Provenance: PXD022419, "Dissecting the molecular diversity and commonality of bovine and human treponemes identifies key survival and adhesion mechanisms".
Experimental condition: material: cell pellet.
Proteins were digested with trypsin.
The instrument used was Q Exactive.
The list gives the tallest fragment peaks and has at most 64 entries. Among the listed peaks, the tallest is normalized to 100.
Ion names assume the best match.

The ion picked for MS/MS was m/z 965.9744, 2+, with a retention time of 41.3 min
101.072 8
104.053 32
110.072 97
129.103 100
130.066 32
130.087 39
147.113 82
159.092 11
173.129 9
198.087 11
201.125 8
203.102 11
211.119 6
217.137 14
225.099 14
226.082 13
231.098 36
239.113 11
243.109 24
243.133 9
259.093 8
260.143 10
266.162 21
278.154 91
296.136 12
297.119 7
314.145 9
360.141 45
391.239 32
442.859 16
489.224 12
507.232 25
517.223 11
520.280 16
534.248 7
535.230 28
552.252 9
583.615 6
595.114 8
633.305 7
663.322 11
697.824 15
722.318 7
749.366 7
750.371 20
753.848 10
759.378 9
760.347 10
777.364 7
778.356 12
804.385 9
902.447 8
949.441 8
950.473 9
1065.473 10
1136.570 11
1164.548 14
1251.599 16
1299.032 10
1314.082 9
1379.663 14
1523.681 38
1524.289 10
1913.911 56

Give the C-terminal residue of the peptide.
That is lysine (K).

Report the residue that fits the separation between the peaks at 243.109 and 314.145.
That is a gap of 71.036, so it matches alanine (A) (residue mass 71.037).

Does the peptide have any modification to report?
No.

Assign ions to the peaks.
147.113	y1+
278.154	y2+
391.239	y3+
520.280	y4+
750.371	y6+
950.473	y8+
1136.570	y9+
1251.599	y10+
243.109	b2+
314.145	b3+
552.252	b5+
129.103	y1-H2O+
130.087	y1-NH3+
260.143	y2-H2O+
225.099	b2-H2O+
226.082	b2-NH3+
296.136	b3-H2O+
297.119	b3-NH3+
534.248	b5-H2O+
535.230	b5-NH3+
663.322	b6-NH3+
777.364	b7-H2O+
778.356	b7-NH3+
1065.473	b9-NH3+
1164.548	b10-NH3+
633.305	b11-NH3++
697.824	b12-NH3++
1523.681	b13-NH3+
101.072	a1+
173.129	TV-CO internal
201.125	TV internal
203.102	TE-CO internal
211.119	TH-CO internal
231.098	TE internal
239.113	TH internal
243.133	EL internal
259.093	EE internal
266.162	HK internal
360.141	TEE internal
104.053	imm M
110.072	imm H
159.092	imm W

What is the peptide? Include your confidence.
QNATHKDWTVTEELMK, confident

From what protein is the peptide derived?
Knotted carbamoyltransferase YgeW (ygeW, A0A0B7GWW4, Treponema phagedenis), residues 302 to 317.

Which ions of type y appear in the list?
y1, y2, y3, y4, y6, y8, y9 and y10.